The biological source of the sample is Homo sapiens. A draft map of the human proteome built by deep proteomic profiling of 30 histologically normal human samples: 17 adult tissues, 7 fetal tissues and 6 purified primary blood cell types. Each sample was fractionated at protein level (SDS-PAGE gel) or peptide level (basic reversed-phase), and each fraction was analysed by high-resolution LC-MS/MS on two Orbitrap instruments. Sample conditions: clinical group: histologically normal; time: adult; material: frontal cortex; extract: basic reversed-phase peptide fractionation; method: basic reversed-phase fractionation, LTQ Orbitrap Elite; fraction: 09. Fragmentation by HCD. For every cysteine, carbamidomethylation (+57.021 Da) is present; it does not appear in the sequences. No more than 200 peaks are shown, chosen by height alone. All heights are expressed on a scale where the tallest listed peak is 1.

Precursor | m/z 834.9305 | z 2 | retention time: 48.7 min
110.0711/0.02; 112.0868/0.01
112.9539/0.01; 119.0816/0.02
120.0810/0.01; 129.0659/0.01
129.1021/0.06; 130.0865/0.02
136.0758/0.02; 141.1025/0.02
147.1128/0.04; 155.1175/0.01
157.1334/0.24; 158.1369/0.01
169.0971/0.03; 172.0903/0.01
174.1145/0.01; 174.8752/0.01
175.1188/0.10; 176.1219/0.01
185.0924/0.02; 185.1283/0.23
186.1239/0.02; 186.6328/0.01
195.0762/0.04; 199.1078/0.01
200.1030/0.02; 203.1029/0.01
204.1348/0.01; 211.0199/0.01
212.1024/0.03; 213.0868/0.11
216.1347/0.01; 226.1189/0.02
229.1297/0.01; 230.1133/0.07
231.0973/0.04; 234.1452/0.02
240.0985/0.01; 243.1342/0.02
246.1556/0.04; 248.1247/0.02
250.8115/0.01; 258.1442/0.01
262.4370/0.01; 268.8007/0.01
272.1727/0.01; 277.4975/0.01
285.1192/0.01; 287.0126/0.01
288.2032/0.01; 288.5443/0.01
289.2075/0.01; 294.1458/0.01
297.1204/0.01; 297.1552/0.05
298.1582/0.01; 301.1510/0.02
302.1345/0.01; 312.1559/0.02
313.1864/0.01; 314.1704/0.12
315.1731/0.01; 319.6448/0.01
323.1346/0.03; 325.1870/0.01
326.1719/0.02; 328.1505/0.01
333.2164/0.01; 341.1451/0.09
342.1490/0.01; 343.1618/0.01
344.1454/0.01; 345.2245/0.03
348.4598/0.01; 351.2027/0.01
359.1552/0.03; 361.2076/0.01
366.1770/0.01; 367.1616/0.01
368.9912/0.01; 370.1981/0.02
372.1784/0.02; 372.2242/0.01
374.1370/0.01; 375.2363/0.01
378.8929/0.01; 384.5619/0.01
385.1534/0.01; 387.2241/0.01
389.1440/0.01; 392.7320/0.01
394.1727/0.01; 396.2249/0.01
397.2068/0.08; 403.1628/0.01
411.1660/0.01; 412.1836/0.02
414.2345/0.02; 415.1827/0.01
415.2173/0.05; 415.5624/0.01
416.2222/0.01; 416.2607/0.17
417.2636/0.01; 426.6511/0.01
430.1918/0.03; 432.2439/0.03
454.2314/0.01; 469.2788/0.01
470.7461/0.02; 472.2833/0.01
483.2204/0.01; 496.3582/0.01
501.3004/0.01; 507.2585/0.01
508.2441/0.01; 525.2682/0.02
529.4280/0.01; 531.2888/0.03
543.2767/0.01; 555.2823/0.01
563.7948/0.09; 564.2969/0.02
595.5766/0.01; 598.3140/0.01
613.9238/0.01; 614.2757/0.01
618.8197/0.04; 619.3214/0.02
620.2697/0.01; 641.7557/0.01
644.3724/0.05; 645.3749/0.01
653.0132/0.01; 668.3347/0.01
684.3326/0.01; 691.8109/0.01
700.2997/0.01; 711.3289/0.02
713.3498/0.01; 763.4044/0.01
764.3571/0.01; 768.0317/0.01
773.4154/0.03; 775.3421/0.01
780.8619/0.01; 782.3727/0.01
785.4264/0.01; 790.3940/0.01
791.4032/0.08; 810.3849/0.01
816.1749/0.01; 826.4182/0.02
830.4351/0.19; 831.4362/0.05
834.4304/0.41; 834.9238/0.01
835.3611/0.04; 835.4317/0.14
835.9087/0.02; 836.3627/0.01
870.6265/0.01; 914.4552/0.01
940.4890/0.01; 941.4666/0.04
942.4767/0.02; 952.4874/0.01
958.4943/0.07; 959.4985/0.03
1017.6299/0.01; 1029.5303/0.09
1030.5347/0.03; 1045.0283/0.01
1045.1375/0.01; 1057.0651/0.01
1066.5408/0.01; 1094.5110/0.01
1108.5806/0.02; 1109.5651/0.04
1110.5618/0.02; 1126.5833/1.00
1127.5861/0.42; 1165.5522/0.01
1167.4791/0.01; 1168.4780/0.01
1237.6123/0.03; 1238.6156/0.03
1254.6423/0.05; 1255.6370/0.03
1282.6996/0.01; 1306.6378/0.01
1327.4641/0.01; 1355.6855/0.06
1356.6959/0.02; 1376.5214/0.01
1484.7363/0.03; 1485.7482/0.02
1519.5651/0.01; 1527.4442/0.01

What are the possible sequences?
AIETQPAQGELDAVAR 99%

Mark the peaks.
112.0868 R-NH3 immonium | 141.1025 internal-PA-CO | 157.1334 a2 | 158.1369 a2 isotope | 169.0971 internal-PA | 175.1188 y1 | 176.1219 y1 isotope | 185.1283 b2 | 200.1030 internal-AQ | 203.1029 internal-ET-CO | 212.1024 internal-TQ-H2O | 213.0868 internal-ET-H2O | 226.1189 internal-QP | 229.1297 y2-NH3 | 230.1133 internal-TQ | 231.0973 internal-ET | 243.1342 internal-IE | 246.1556 y2 | 297.1552 internal-QPA | 298.1582 internal-QPA isotope | 314.1704 b3 | 315.1731 b3 isotope | 341.1451 internal-ETQ-H2O | 342.1490 internal-ETQ-H2O isotope | 345.2245 y3 | 359.1552 internal-ETQ | 387.2241 a4 | 397.2068 b4-H2O | 415.1827 internal-GELD | 415.2173 b4 | 416.2222 b4 isotope | 416.2607 y4 | 417.2636 y4 isotope | 470.7461 y9-H2O++ | 483.2204 internal-PAQGE | 525.2682 b5-H2O | 531.2888 y5 | 543.2767 b5 | 555.2823 y11-NH3++ | 563.7948 y11++ | 564.2969 y11++ isotope | 618.8197 y12-H2O++ | 619.3214 y12-H2O++ isotope | 644.3724 y6 | 645.3749 y6 isotope | 773.4154 y7 | 826.4182 parent-NH3++ | 830.4351 y8 | 831.4362 y8 isotope | 940.4890 y9-H2O | 941.4666 y9-NH3 | 942.4767 y9-NH3 isotope | 958.4943 y9 | 959.4985 y9 isotope | 1029.5303 y10 | 1030.5347 y10 isotope | 1108.5806 y11-H2O | 1109.5651 y11-NH3 | 1110.5618 y11-NH3 isotope | 1126.5833 y11 | 1127.5861 y11 isotope | 1237.6123 y12-NH3 | 1238.6156 y12-NH3 isotope | 1254.6423 y12 | 1255.6370 y12 isotope | 1306.6378 b13-H2O | 1355.6855 y13 | 1356.6959 y13 isotope | 1484.7363 y14 | 1485.7482 y14 isotope

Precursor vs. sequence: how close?
The m/z calculates to 834.9312, so the error is -0.8 ppm.